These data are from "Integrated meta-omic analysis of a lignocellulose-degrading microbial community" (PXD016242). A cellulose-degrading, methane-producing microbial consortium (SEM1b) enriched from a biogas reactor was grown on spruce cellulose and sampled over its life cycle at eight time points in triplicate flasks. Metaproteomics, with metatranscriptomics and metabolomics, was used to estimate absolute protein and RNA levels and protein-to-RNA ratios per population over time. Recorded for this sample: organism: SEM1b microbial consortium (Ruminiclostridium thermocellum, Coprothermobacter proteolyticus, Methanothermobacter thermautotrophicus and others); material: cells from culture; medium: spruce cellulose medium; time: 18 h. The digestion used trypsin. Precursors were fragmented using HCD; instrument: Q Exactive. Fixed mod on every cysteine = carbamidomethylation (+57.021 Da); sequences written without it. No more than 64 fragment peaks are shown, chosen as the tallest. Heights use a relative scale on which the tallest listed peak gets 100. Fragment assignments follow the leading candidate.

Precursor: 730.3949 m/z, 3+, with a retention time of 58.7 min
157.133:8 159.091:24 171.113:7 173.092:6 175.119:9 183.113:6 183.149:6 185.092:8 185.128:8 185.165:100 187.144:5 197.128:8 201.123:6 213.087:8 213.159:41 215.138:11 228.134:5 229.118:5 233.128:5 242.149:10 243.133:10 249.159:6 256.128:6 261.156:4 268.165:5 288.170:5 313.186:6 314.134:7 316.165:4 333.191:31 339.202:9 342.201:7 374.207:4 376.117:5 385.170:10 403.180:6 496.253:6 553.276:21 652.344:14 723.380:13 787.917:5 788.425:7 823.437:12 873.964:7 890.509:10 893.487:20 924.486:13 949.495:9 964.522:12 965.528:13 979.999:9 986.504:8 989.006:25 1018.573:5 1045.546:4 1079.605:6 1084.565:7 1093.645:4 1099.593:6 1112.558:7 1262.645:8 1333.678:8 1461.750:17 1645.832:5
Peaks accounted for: none
Proposed peptides: unidentified